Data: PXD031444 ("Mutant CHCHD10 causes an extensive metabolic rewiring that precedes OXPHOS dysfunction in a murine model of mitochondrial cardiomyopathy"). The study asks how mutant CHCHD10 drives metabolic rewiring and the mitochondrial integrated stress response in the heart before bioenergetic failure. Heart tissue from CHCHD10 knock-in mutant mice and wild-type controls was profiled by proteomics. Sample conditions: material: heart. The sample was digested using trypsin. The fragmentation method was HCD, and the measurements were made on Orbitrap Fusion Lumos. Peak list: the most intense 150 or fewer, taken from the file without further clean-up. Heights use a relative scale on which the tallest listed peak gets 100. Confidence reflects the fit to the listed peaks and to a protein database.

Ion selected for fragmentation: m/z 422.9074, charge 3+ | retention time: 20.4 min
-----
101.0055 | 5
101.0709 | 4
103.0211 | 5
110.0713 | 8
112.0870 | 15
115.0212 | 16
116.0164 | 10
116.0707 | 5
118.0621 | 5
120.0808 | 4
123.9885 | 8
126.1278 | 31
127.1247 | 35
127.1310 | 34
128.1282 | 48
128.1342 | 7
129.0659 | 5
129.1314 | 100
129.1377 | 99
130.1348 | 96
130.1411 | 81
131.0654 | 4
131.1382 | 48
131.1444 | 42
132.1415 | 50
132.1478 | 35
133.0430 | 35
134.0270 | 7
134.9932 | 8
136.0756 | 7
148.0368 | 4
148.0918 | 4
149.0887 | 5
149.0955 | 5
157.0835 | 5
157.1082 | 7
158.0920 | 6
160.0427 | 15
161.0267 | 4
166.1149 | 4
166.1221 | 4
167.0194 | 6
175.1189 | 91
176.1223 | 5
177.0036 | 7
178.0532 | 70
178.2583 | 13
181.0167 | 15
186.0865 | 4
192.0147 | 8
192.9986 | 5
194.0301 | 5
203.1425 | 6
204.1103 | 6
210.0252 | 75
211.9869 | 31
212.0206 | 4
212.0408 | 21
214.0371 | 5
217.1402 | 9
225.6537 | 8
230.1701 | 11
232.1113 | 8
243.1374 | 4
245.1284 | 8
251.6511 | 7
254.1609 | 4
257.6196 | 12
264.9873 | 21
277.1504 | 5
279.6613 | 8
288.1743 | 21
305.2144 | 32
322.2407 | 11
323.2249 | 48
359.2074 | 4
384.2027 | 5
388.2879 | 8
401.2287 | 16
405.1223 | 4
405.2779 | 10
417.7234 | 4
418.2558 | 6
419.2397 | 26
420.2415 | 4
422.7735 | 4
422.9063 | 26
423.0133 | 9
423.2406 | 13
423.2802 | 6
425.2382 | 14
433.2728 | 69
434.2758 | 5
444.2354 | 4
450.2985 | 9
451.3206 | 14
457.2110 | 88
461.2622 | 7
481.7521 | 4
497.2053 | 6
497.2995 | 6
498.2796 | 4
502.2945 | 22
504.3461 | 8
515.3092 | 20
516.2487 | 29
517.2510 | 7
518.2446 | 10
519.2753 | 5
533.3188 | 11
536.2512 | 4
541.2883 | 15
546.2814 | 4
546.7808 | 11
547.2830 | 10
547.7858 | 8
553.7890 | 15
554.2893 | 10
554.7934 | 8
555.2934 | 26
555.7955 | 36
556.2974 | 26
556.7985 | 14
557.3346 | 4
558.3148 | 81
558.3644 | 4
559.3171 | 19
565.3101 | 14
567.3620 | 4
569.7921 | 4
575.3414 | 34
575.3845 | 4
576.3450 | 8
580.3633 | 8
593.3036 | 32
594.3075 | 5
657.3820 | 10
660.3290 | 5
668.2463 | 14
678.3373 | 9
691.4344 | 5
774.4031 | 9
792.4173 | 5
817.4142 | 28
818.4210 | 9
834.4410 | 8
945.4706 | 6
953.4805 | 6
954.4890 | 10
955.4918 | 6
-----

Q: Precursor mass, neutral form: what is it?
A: Subtract 1.00728 from the m/z and multiply the result by 3: 1265.700 Da.

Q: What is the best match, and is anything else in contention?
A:
1) [TMTpro]-QC[Carbamidomethyl]VPFRR (confidence 0.95)

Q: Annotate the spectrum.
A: imm Q = 101.07 | imm R-NH3 = 112.09 | imm F = 120.08 | reporter = 126.13 | reporter = 127.12 | reporter = 127.13 | reporter = 128.13 | reporter = 128.13 | reporter = 129.13 | reporter = 129.14 | reporter = 130.13 | reporter = 130.14 | reporter = 131.14 | reporter = 131.14 | reporter = 132.14 | reporter = 132.15 | imm C(cam) = 133.04 | y1-H2O+ = 157.11 | y1-NH3+ = 158.09 | y2++ = 166.11 | y1+ = 175.12 | y1+ isotope = 176.12 | y4-NH3++ = 279.66 | y4++ = 288.17 | cleaved tag = 305.21 | internal PFR = 401.23 | a1+ = 405.28 | y6++ = 417.72 | precursor+++ = 422.91 | precursor+++ isotope = 423.24 | b1+ = 433.27 | b1+ isotope = 434.28 | y3-NH3+ = 461.26 | y4-H2O+ = 557.33 | y4-NH3+ = 558.31 | y4-NH3+ isotope = 559.32 | a2+ = 565.31 | y4+ = 575.34 | y4+ isotope = 576.35 | b2+ = 593.30 | b2+ isotope = 594.31 | y5-NH3+ = 657.38 | y6-NH3+ = 817.41 | y6-NH3+ isotope = 818.42 | y6+ = 834.44